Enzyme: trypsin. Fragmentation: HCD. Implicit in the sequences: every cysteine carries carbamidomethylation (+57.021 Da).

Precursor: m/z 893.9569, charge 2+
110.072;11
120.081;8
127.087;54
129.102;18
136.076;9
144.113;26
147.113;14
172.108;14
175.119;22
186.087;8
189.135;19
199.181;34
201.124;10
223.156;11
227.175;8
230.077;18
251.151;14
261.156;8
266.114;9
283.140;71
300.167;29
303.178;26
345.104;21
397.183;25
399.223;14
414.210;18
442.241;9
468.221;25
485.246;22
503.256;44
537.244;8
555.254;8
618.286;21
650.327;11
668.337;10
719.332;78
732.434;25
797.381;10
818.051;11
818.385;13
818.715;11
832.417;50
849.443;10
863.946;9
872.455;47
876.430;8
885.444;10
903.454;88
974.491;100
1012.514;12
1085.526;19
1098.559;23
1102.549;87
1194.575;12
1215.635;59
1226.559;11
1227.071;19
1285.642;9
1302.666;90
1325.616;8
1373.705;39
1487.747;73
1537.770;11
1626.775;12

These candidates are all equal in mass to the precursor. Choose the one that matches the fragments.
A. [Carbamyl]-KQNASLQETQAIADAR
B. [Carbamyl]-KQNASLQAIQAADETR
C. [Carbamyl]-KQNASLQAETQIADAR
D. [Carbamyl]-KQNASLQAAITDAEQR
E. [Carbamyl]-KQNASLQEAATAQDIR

Choice D ([Carbamyl]-KQNASLQAAITDAEQR). Counting the matched b and y ions gives 11 for A, 12 for B, 12 for C, 17 for D and 11 for E.

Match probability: 0.99
Fragment annotation: 144.113 a1+; 172.108 b1+; 175.119 y1+; 186.087 internal NA; 201.124 internal SL; 283.140 b2-NH3+; 300.167 b2+; 303.178 y2+; 397.183 b3-NH3+; 414.210 b3+; 468.221 b4-NH3+; 485.246 b4+; 503.256 y4+; 555.254 b5-NH3+; 618.286 y5+; 668.337 b6-NH3+; 719.332 y6+; 832.417 y7+; 885.444 precursor-NH3++; 903.454 y8+; 974.491 y9+; 1085.526 y10-NH3+; 1102.549 y10+; 1215.635 y11+; 1285.642 y12-NH3+; 1302.666 y12+; 1373.705 y13+; 1487.747 y14+